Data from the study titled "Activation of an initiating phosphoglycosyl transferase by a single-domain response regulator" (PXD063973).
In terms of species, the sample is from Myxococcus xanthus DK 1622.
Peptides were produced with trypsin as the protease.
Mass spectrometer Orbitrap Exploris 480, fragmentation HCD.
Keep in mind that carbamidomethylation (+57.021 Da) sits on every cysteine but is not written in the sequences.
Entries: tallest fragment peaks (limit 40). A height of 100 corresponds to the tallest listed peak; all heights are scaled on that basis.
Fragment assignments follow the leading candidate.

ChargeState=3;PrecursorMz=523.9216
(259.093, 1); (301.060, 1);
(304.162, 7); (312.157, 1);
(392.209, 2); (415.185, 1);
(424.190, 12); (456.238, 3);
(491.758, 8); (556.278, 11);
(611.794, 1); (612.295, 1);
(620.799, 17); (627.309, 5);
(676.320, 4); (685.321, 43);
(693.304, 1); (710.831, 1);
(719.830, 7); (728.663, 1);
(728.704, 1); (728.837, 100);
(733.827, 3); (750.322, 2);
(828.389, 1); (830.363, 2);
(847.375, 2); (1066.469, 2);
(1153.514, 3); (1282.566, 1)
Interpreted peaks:
304.162: y2
627.309: y5
392.209: y6^2
456.238: y7^2
491.758: y8^2
556.278: y9^2
620.799: y10^2
685.321: y11^2
728.837: y12^2
611.794: y10-H2O^2
676.320: y11-H2O^2
719.830: y12-H2O^2
312.157: b3-H2O
259.093: EE internal
612.295: y10-H2O^2 iso1
Proposed peptide: ISEEEAQRPPEER
Estimated confidence: 99%
Lower-ranked matches: none
Modified residues: none
Precursor mass error: -0.1 ppm
Matched intensity: 86%
Bond coverage: 9 of 12
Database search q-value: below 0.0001
From protein: Ribosomal protein S1 family protein (MXAN_3559, Q1D6H1)
Observed mass: 1568.743 Da